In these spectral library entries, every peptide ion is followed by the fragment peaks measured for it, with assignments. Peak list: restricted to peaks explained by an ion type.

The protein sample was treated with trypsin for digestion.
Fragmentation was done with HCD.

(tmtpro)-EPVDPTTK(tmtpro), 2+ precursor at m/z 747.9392
- (169.134 | 34) [internal PV-CO]
- (197.129 | 19) [internal PV]
- (305.215 | 134) [intact tag]
- (312.155 | 77) [internal PVD]
- (406.262 | 199) [a(1)+]
- (433.254 | 27) [y(5)++]
- (434.257 | 831) [b(1)+]
- (451.320 | 212) [y(1)+]
- (531.311 | 61) [b(2)+]
- (552.369 | 155) [y(2)+]
- (602.384 | 58) [a(3)+]
- (630.379 | 107) [b(3)+]
- (653.416 | 62) [y(3)+]
- (727.393 | 16) [b(4)-H2O+]
- (732.459 | 54) [y(4)-H2O+]
- (738.930 | 16) [prec-H2O++]
- (745.406 | 612) [b(4)+]
- (750.469 | 999) [y(4)+]
- (865.496 | 134) [y(5)+]
- (943.508 | 21) [b(6)+]
- (964.570 | 17) [y(6)+]
- (1061.618 | 270) [y(7)+]
Reliability: 99%

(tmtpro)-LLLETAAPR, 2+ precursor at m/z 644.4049
- (102.055 | 162) [imm(E)]
- (112.087 | 190) [imm(R-NH3)]
- (158.093 | 192) [y(1)-NH3+]
- (175.119 | 935) [y(1)+]
- (255.145 | 999) [y(2)-NH3+]
- (272.172 | 520) [y(2)+]
- (305.215 | 507) [intact tag]
- (326.185 | 183) [y(3)-NH3+]
- (338.207 | 161) [internal LLE-H2O]
- (343.209 | 186) [y(3)+]
- (356.218 | 201) [internal LLE]
- (390.304 | 348) [a(1)+]
- (414.247 | 205) [y(4)+]
- (418.299 | 776) [b(1)+]
- (515.294 | 925) [y(5)+]
- (531.383 | 661) [b(2)+]
- (757.420 | 280) [y(7)+]
- (773.510 | 508) [b(4)+]
- (856.555 | 169) [b(5)-H2O+]
- (870.505 | 605) [y(8)+]
- (874.557 | 266) [b(5)+]
- (927.582 | 140) [b(6)-H2O+]
- (945.596 | 266) [b(6)+]
- (1016.632 | 224) [b(7)+]
Reliability: 99%

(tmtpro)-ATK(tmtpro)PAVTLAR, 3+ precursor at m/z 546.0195
- (112.087 | 111) [imm(R-NH3)]
- (158.093 | 141) [y(1)-NH3+]
- (175.119 | 999) [y(1)+]
- (229.130 | 144) [y(2)-NH3+]
- (246.156 | 74) [y(2)+]
- (268.166 | 82) [internal PAV]
- (305.215 | 493) [intact tag]
- (348.257 | 90) [a(1)+]
- (359.240 | 72) [y(3)+]
- (376.252 | 271) [b(1)+]
- (455.305 | 495) [b(3)++]
- (460.288 | 114) [y(4)+]
- (477.300 | 131) [b(2)+]
- (539.350 | 332) [b(5)++]
- (559.358 | 72) [y(5)+]
- (580.378 | 75) [y(8)++]
- (588.884 | 305) [b(6)++]
- (630.400 | 208) [y(6)+]
- (630.903 | 216) [y(9)++]
- (639.408 | 292) [b(7)++]
- (710.417 | 83) [y(7)-NH3+]
- (727.447 | 743) [y(7)+]
Reliability: 99%